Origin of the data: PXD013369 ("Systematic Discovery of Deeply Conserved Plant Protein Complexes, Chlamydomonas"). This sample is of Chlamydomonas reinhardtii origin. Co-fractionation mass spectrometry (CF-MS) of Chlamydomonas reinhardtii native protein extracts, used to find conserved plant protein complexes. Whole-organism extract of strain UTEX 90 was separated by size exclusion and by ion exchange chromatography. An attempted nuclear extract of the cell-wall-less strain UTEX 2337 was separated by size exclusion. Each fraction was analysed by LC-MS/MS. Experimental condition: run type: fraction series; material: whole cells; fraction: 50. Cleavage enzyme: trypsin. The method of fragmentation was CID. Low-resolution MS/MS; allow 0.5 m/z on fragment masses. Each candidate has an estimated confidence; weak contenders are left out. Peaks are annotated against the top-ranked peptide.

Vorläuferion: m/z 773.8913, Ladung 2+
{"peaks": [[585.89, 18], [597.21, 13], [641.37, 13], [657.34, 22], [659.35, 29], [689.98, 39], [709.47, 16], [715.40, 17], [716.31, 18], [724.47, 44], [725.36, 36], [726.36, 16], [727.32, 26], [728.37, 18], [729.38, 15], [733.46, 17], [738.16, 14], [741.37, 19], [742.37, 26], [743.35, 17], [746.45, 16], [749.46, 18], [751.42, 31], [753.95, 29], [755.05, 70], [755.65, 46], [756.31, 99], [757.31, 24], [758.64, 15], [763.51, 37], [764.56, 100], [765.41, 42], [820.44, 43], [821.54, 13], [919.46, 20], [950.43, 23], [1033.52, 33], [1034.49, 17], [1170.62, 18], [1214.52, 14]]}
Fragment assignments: 657.34 (y6), 820.44 (y7 +Y), 919.46 (y8 +V), 1033.52 (y9 +N), 1170.62 (y10 +H), 585.89 (y10++), 727.32 (b6), 764.56 (p-H2O++), 821.54 (y7 M+1)
Proposed peptide: FTQHNVYSGQPLR (confidence 0.99)
Modified residues: none; Monoisotopic mass: 1545.7688 Da; Precursor error: -0.5 ppm; Bonds covered: 5 of 12; Neutral mass: 1545.768 Da; Residues the ladder does not order: F1-Q3, S8-R13